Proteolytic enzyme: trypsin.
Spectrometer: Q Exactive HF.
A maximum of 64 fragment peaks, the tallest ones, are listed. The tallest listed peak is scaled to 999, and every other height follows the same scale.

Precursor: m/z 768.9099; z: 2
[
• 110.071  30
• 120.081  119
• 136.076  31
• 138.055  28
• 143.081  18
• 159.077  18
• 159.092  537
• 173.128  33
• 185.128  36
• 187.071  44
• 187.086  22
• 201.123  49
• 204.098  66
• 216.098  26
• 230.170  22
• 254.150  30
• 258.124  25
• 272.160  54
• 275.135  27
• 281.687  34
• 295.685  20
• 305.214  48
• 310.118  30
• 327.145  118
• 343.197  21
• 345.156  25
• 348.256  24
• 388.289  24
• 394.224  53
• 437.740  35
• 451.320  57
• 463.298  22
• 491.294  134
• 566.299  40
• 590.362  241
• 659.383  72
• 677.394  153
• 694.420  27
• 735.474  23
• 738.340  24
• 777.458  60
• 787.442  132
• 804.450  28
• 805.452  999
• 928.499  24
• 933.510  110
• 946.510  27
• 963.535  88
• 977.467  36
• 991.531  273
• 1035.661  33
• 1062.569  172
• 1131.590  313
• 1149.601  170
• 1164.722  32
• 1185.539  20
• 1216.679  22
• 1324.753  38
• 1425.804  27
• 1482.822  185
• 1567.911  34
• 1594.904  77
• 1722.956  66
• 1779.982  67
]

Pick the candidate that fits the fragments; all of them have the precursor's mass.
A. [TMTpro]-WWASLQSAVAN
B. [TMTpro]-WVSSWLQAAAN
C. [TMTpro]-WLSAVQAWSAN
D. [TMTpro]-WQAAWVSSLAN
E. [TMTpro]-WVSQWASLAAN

E. In terms of matched b and y ions, the counts are 2 for A, 5 for B, 2 for C, 2 for D and 9 for E.

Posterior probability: 99%
Peak identities:
m/z 805.452: b4
m/z 159.092: immonium W
m/z 1131.590: b7-H2O
m/z 991.531: b5
m/z 590.362: b2
m/z 1062.569: b6
m/z 1149.601: b7
m/z 677.394: b3
m/z 491.294: b1
m/z 787.442: b4-H2O
m/z 327.145: int WAS-H2O
m/z 963.535: a5
m/z 659.383: b3-H2O
m/z 204.098: y2
m/z 777.458: a4
m/z 272.160: int ASL
m/z 201.123: int SL
m/z 305.214: tag ion
m/z 187.071: y2-NH3
m/z 185.128: int LA
m/z 173.128: int SL-CO
m/z 254.150: int ASL-H2O
m/z 275.135: y3
m/z 216.098: int SQ
m/z 345.156: int WAS
m/z 258.124: int WA
m/z 463.298: a1
m/z 343.197: int ASLA
m/z 159.077: int AS
m/z 143.081: int AA